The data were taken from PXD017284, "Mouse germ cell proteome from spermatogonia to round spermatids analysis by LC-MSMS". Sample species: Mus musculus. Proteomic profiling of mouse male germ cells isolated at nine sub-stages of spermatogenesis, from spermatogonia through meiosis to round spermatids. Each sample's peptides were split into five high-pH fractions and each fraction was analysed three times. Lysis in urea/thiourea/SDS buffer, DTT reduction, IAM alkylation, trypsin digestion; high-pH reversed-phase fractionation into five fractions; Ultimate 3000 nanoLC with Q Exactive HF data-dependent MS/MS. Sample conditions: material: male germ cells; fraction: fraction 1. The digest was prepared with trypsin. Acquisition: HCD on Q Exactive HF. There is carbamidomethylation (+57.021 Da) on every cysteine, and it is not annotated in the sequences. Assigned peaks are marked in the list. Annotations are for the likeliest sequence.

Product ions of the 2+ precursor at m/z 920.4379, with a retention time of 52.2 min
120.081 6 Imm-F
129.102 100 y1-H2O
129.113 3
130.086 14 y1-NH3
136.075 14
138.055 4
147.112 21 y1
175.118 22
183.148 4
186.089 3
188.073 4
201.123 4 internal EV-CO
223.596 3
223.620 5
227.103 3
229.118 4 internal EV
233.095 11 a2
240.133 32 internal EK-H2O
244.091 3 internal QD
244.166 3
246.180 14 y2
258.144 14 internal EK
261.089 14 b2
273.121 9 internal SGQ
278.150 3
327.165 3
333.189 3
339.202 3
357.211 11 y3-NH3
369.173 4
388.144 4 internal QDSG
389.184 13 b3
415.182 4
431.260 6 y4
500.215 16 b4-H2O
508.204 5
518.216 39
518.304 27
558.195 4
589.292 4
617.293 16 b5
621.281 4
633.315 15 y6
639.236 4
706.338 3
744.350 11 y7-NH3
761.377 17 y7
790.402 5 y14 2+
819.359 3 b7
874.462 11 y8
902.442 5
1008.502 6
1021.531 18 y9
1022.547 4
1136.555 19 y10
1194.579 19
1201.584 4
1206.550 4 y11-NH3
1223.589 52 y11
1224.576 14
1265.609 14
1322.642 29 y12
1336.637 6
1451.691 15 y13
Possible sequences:
- MEKEVSDFIQDSGQVK - confident
Mods: none
Elemental formula: C78H126N20O29S
Mass error: -5.9 ppm
Explained intensity: 67%
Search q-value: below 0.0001
Source protein: Sperm-associated antigen 7 (Spag7, Q7TNE3)
Neutral mass: 1838.861 Da
Stretches of unproven order: M1-E2, D11-S12, G13-Q14
Another precursor seems to contribute: ESGCAAAGETEAAAATAFR (2+, m/z 920.91): y1 175.118, y10 1008.502, y12 1194.579, y13 1265.609, y14 1336.637